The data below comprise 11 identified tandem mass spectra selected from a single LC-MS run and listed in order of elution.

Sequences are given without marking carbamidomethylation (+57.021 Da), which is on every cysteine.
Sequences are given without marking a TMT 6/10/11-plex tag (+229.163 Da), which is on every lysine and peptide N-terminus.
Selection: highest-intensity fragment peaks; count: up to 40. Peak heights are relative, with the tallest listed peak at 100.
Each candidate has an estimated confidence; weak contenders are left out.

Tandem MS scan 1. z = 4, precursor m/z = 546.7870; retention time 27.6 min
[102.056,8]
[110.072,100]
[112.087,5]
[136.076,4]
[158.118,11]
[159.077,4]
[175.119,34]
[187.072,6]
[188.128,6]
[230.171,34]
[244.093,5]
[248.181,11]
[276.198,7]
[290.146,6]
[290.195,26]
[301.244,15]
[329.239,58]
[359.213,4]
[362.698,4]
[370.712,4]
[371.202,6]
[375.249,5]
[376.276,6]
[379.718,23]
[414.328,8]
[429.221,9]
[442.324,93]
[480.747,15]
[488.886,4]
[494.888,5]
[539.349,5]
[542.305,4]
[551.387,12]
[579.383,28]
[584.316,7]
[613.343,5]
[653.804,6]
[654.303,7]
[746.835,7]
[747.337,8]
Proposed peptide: VIHLGEGSSDSDQAIRDR
Conf.: 0.99
Monoisotopic mass: 2183.1134 Da
Intensity explained: 88%
Fragment matches:
175.119 y_1
290.146 y_2
379.718 y_6 2+
480.747 y_8 2+
653.804 y_12 2+
746.835 y_14 2+
329.239 b_1
442.324 b_2
579.383 b_3
290.195 b_3 2+
375.249 b_5 2+
429.221 y_3-NH3
542.305 y_4-NH3
613.343 y_5-NH3
370.712 y_6-H2O 2+
371.202 y_6-NH3 2+
301.244 a_1
414.328 a_2
551.387 a_3
159.077 int. GE-CO
187.072 int. GE
244.093 int. DQ
102.056 immonium E
110.072 immonium H
112.087 immonium R-NH3
230.171 tag ion
654.303 y_12 2+ isotope
747.337 y_14 2+ isotope

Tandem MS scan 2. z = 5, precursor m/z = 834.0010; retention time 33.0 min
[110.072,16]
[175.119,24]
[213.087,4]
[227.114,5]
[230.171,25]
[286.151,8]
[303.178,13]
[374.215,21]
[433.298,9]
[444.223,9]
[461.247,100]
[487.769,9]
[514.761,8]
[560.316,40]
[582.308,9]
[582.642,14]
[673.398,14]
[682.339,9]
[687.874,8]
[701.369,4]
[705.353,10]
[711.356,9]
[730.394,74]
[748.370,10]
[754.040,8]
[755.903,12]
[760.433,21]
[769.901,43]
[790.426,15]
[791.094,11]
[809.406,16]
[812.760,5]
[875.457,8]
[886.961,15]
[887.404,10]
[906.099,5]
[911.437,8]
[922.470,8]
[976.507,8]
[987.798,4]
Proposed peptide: TGGIGDSRPPSFHPHASGGSQENLDNDTETDSLVSAQR
Conf.: 0.90
Monoisotopic mass: 4164.9536 Da
Intensity explained: 73%
Fragment matches:
175.119 y_1
303.178 y_2
374.215 y_3
461.247 y_4
560.316 y_5
673.398 y_6
760.433 y_7
875.457 y_8
976.507 y_9
730.394 b_6
701.369 b_12 2+
769.901 b_13 2+
886.961 b_15 2+
922.470 b_16 2+
682.339 b_19 3+
711.356 b_20 3+
754.040 b_21 3+
286.151 y_2-NH3
444.223 y_4-NH3
110.072 immonium H
230.171 tag ion

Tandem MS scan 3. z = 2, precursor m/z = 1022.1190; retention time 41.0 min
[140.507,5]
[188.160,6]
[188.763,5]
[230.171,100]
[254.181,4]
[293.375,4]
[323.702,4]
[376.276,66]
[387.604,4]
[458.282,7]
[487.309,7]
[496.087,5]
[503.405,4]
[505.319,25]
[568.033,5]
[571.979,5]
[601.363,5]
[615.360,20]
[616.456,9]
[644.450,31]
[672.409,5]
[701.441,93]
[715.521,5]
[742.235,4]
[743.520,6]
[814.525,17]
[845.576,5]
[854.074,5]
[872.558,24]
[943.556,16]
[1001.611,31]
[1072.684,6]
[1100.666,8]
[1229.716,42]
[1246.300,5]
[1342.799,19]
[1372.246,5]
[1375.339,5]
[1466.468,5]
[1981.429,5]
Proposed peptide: GKVEEVELPVEK
Conf.: 0.99
Monoisotopic mass: 2042.2232 Da
Intensity explained: 80%
Fragment matches:
376.276 y_1
505.319 y_2
701.441 y_4
814.525 y_5
644.450 b_2
743.520 b_3
872.558 b_4
1001.611 b_5
1100.666 b_6
1229.716 b_7
615.360 b_7 2+
1342.799 b_8
487.309 y_2-H2O
616.456 a_2
715.521 a_3
1072.684 a_6
230.171 tag ion

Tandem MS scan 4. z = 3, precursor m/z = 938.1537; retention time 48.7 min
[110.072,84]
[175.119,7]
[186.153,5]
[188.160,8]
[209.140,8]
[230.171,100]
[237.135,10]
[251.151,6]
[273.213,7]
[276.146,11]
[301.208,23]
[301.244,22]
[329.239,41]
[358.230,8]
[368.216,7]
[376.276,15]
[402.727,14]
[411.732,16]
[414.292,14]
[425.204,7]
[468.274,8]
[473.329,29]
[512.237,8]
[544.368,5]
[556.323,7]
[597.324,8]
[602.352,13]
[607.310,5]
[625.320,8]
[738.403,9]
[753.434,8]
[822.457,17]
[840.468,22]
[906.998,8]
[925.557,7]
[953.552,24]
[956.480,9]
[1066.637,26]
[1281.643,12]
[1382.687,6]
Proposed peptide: VPPTESIIHVTPLDSTM(ox)EM(ox)GQLR
Conf.: 0.90
Monoisotopic mass: 2811.4350 Da
Intensity explained: 65%
Fragment matches:
175.119 y_1
329.239 b_1
753.434 b_5
840.468 b_6
953.552 b_7
1066.637 b_8
602.352 b_9 2+
556.323 y_5-CH4SO
822.457 b_6-H2O
301.244 a_1
925.557 a_7
209.140 int. HV-CO
237.135 int. HV
251.151 int. IH
425.204 int. PPTE
512.237 int. PPTES
625.320 int. PPTESI
110.072 immonium H
230.171 tag ion

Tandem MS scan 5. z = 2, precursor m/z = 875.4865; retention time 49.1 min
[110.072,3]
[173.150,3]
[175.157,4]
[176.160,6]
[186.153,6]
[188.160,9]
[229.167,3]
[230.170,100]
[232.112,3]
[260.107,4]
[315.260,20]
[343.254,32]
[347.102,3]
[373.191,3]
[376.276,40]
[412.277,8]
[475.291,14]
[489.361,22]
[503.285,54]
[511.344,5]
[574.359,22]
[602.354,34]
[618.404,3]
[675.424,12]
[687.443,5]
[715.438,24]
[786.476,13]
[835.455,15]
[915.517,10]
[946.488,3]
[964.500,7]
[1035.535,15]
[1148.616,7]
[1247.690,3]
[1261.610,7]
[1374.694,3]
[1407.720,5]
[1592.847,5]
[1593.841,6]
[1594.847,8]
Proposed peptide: LCVIAECGELK
Conf.: 0.99
Monoisotopic mass: 1748.9571 Da
Intensity explained: 88%
Fragment matches:
376.276 y_1
489.361 y_2
618.404 y_3
675.424 y_4
835.455 y_5
964.500 y_6
1035.535 y_7
1148.616 y_8
1247.690 y_9
1407.720 y_10
343.254 b_1
503.285 b_2
602.354 b_3
715.438 b_4
786.476 b_5
915.517 b_6
1261.610 b_9
1374.694 b_10
946.488 y_6-H2O
315.260 a_1
475.291 a_2
574.359 a_3
687.443 a_4
232.112 int. CV-CO
260.107 int. CV
347.102 int. ECG
373.191 int. CVI
230.170 tag ion

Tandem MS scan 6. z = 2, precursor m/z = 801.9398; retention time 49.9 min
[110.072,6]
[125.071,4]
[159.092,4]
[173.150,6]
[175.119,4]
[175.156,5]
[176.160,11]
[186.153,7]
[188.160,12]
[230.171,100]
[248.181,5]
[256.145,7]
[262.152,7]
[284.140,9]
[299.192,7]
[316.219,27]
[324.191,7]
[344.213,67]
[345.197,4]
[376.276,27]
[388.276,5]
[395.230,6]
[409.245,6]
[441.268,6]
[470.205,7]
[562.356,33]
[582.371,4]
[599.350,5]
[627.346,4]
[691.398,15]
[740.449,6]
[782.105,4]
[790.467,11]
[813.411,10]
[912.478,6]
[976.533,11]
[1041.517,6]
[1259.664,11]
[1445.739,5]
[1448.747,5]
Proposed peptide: NPWGEVEWK
Conf.: 0.99
Monoisotopic mass: 1601.8608 Da
Intensity explained: 74%
Fragment matches:
376.276 y_1
562.356 y_2
691.398 y_3
790.467 y_4
976.533 y_6
1259.664 y_8
344.213 b_1
441.268 b_2
627.346 b_3
813.411 b_5
912.478 b_6
1041.517 b_7
316.219 a_1
599.350 a_3
256.145 int. PW-CO
284.140 int. PW
470.205 int. PWGE
159.092 immonium W
230.171 tag ion

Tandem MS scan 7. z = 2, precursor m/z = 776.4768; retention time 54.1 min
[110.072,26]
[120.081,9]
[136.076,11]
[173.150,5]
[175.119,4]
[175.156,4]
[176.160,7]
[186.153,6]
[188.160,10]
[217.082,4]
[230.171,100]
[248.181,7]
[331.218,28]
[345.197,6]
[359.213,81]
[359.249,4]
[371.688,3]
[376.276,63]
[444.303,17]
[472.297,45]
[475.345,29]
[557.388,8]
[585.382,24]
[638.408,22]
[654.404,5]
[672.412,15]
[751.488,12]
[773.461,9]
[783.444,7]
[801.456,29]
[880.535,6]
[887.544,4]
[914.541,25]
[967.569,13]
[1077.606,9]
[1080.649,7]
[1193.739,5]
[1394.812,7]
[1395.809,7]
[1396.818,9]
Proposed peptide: ELLSELYVK
Conf.: 0.99
Monoisotopic mass: 1550.9325 Da
Intensity explained: 83%
Fragment matches:
376.276 y_1
475.345 y_2
638.408 y_3
751.488 y_4
880.535 y_5
967.569 y_6
1080.649 y_7
1193.739 y_8
359.213 b_1
472.297 b_2
585.382 b_3
672.412 b_4
801.456 b_5
914.541 b_6
1077.606 b_7
359.249 y_1-NH3
654.404 b_4-H2O
783.444 b_5-H2O
331.218 a_1
444.303 a_2
557.388 a_3
773.461 a_5
217.082 int. SE
136.076 immonium Y
230.171 tag ion

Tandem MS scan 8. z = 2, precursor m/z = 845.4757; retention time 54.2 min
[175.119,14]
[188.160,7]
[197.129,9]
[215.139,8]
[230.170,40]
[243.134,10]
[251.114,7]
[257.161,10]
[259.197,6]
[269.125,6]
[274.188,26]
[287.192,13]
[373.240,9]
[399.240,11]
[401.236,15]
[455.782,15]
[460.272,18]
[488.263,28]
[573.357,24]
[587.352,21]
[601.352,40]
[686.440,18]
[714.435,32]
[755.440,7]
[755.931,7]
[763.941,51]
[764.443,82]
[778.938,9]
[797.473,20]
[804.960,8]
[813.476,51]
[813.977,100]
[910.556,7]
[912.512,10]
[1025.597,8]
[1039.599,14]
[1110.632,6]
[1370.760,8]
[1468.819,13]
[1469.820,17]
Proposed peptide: GNSIIM(ox)LEALERV
Conf.: 0.99
Monoisotopic mass: 1688.9334 Da
Intensity explained: 64%
Fragment matches:
274.188 y_2
587.352 y_5
287.192 b_1
401.236 b_2
488.263 b_3
601.352 b_4
714.435 b_5
257.161 y_2-NH3
912.512 y_8-CH4SO
1025.597 y_9-CH4SO
797.473 b_6-CH4SO
910.556 b_7-CH4SO
1039.599 b_8-CH4SO
1110.632 b_9-CH4SO
259.197 a_1
373.240 a_2
460.272 a_3
573.357 a_4
686.440 a_5
813.476 p-CH4SO 2+
230.170 tag ion
813.977 p-CH4SO 2+ isotope

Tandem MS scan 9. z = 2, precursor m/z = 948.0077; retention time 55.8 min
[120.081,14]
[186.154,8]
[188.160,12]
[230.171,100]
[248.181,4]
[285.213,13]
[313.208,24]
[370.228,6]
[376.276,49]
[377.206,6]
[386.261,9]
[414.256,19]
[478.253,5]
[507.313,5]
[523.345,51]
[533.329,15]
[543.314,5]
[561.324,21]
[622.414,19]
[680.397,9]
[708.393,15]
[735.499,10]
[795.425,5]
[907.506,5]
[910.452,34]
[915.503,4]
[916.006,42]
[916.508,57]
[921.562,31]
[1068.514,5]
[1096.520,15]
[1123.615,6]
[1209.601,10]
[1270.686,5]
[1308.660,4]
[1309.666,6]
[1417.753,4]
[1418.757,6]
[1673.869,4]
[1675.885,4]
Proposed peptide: M(ox)TFFSDGELVFK
Conf.: 0.99
Monoisotopic mass: 1893.9952 Da
Intensity explained: 80%
Fragment matches:
376.276 y_1
523.345 y_2
622.414 y_3
735.499 y_4
921.562 y_6
1123.615 y_8
1270.686 y_9
1417.753 y_10
377.206 b_1
478.253 b_2
414.256 b_2-CH4SO
561.324 b_3-CH4SO
708.393 b_4-CH4SO
795.425 b_5-CH4SO
910.452 b_6-CH4SO
1096.520 b_8-CH4SO
1209.601 b_9-CH4SO
1308.660 b_10-CH4SO
916.006 p-CH4SO 2+
120.081 immonium F
230.171 tag ion
916.508 p-CH4SO 2+ isotope
1309.666 b_10-CH4SO isotope
1418.757 y_10 isotope

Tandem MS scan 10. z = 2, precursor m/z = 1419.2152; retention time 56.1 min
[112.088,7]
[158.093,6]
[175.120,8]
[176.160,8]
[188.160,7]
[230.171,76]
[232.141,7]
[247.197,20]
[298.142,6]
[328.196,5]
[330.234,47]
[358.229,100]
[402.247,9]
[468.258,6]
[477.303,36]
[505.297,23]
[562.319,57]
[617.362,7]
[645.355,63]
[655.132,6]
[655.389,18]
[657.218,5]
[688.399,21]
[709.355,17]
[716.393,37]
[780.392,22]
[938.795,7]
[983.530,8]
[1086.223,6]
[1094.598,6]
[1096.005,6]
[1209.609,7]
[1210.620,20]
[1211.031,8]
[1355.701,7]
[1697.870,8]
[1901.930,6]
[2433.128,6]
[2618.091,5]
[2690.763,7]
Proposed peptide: QFGM(ox)APSIGPVSFPEAQEGLM(ox)GIGR
Conf.: 0.90
Monoisotopic mass: 2836.4091 Da
Intensity explained: 75%
Fragment matches:
175.120 y_1
232.141 y_2
402.247 y_4
358.229 b_1
505.297 b_2
562.319 b_3
709.355 b_4
780.392 b_5
158.093 y_1-NH3
328.196 y_3-NH3
655.389 y_7-CH4SO
983.530 y_10-CH4SO
645.355 b_4-CH4SO
716.393 b_5-CH4SO
330.234 a_1
477.303 a_2
298.142 int. PEA
112.088 immonium R-NH3
230.171 tag ion

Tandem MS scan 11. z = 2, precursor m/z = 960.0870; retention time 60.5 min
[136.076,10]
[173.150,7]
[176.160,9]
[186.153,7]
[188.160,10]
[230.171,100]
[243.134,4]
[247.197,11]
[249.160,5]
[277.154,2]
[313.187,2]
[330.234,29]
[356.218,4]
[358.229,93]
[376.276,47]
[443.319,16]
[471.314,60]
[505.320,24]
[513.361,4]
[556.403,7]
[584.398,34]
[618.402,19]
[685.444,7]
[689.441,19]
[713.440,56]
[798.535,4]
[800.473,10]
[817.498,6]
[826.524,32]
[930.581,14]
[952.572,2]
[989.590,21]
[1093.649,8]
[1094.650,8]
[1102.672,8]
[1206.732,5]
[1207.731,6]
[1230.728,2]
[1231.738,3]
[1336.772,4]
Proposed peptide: QLLELYLQALEK
Conf.: 0.99
Monoisotopic mass: 1918.1545 Da
Intensity explained: 92%
Fragment matches:
376.276 y_1
505.320 y_2
618.402 y_3
689.441 y_4
817.498 y_5
930.581 y_6
1093.649 y_7
1206.732 y_8
358.229 b_1
471.314 b_2
584.398 b_3
713.440 b_4
826.524 b_5
989.590 b_6
1102.672 b_7
1230.728 b_8
800.473 y_5-NH3
330.234 a_1
443.319 a_2
556.403 a_3
685.444 a_4
798.535 a_5
243.134 int. LE
249.160 int. LY-CO
277.154 int. LY
313.187 int. LQA
356.218 int. LLE
136.076 immonium Y
230.171 tag ion
1094.650 y_7 isotope
1207.731 y_8 isotope
1231.738 b_8 isotope

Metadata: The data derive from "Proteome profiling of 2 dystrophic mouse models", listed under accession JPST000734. The sample material stems from Mus musculus. The protein sample was treated with trypsin for digestion. For these measurements the instrument was Q Exactive and fragmentation was done by HCD.